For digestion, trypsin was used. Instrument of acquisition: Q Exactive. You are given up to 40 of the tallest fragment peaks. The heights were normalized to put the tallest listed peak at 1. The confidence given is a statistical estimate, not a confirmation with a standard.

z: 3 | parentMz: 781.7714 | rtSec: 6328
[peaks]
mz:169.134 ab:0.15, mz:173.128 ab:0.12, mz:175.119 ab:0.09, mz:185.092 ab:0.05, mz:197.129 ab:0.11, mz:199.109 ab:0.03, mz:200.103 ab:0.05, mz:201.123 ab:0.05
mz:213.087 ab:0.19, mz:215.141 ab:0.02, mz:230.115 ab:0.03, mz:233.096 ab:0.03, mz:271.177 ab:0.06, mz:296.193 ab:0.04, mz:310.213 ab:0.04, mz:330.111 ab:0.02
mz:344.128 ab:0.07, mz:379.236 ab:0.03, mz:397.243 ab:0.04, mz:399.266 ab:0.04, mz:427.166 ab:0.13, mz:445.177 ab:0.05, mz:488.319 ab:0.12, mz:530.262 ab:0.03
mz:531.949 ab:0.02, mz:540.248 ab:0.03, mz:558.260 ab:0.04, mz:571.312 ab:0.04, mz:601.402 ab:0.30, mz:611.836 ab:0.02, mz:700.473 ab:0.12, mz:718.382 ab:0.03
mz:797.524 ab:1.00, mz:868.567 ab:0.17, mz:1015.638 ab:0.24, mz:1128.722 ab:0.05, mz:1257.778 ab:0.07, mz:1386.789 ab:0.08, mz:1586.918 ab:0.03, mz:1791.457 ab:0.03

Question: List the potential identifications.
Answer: VTPDMTIAKEEIFAPVLSLLR (near certain)

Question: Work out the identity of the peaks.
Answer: 169.134 [int(PV-28)], 173.128 [a2], 175.119 [y1], 185.092 [int(PD-28)], 197.129 [int(PV)], 199.109 [int(TP)], 201.123 [b2], 213.087 [int(PD)], 215.141 [int(TI)], 233.096 [int(MT)], 271.177 [y2-17], 310.213 [int(PVL)], 344.128 [int(PDM)], 397.243 [int(PVLS)], 399.266 [y7(2+)], 445.177 [int(TPDM)], 488.319 [y4], 558.260 [int(PDMTI)], 601.402 [y5], 700.473 [y6], 797.524 [y7], 868.567 [y8], 1015.638 [y9], 1128.722 [y10], 1257.778 [y11], 1386.789 [y12]

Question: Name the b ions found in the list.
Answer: b2.

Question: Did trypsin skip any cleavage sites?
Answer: The chain stayed uncut after K9, which makes 1.

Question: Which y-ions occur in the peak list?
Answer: y1, y4, y5, y6, y7, y8, y9, y10, y11 and y12.